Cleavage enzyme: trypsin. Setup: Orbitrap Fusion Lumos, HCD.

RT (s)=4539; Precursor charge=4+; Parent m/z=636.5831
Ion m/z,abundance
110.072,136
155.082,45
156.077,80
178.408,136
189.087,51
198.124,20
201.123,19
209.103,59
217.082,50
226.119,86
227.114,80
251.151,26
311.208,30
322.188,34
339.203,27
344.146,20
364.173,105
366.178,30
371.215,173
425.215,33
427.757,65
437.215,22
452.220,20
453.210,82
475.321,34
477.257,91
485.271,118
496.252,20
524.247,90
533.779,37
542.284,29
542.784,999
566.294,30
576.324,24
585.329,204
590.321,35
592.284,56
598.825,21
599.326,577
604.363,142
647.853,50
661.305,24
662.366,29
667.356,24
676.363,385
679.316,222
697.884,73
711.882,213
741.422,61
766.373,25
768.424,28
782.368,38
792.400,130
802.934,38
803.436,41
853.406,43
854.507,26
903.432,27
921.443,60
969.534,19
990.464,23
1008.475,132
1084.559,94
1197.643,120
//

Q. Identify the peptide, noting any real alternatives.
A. (tmtpro)-AVEHLDDLPGALSELSDLHAH
Reliability: very high
Could also be: none found

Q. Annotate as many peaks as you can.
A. Imm-H 110.07, internal-PG 155.08, y1 156.08, internal-SE-CO 189.09, internal-LS 201.12, y2-H2O 209.10, internal-SE 217.08, internal-PGA 226.12, y2 227.11, internal-HL 251.15, internal-LHA 322.19, internal-LPGA 339.20, internal-LDD 344.15, y3 364.17, internal-VEH 366.18, b4++ 371.22, b5++ 427.76, internal-DLHA 437.22, y8-H2O++ 452.22, internal-SDLH 453.21, b2 475.32, y4 477.26, b6++ 485.27, b7-H2O++ 533.78, b7++ 542.78, b8-H2O++ 590.32, y5 592.28, b8++ 599.33, b3 604.36, b9++ 647.85, y6-H2O 661.31, b10-H2O++ 667.36, b10++ 676.36, y6 679.32, b11++ 711.88, b4 741.42, b12++ 768.42, y7 792.40, b13-H2O++ 802.93, b13-H2O++ isotope 803.44, b5 854.51, y8-H2O 903.43, y8 921.44, b6 969.53, y9-H2O 990.46, y9 1008.48, b7 1084.56, b8 1197.64

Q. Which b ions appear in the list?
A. b2, b3, b4, b5, b6, b7, b8, b9, b10, b11 and b12.

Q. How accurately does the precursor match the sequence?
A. The calculated value is m/z 636.5820, and the resulting error is +1.8 ppm.

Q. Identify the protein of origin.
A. Hemoglobin subunit alpha (HBA, P01966, Bos taurus), residues 70 to 90.

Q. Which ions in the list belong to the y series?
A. y1, y2, y3, y4, y5, y6, y7, y8 and y9.